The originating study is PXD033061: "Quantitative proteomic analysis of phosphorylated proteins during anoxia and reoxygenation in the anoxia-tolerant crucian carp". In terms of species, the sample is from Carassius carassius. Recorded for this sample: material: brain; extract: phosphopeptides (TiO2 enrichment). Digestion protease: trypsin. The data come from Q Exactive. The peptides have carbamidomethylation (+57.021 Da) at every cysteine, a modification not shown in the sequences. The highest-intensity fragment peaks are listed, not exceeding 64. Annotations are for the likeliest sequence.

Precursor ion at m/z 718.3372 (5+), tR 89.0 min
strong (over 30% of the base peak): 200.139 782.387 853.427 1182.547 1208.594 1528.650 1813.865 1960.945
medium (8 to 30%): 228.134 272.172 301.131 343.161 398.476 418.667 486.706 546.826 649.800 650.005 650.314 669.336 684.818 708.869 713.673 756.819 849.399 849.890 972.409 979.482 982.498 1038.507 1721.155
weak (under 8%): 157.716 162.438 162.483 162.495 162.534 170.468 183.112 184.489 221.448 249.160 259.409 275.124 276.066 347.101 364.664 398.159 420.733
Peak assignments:
272.172,y2 +PR
782.387,y7
853.427,y8 +A
1038.507,y10 +GQ
684.818,y14++
1528.650,y15 +C
301.131,b2 +YH
972.409,b8
486.706,b8++
1182.547,b10 +PL
1813.865,b15
1960.945,b16 +F
200.139,internal VQ-CO
228.134,internal VQ
275.124,internal HH
347.101,internal CAD
Proposed peptides: {"YHHHPGQDPLKEFVQFVCADGSGQASGQHTPR": "good"}
Monoisotopic mass: 3586.6549 Da
Backbone bonds with an ion: 11 of 31
Residues the ladder does not order: Y1-H2, H3-D8, P9-L10, K11-Q15, A19-S22, G23-Q24, S26-T30, P31-R32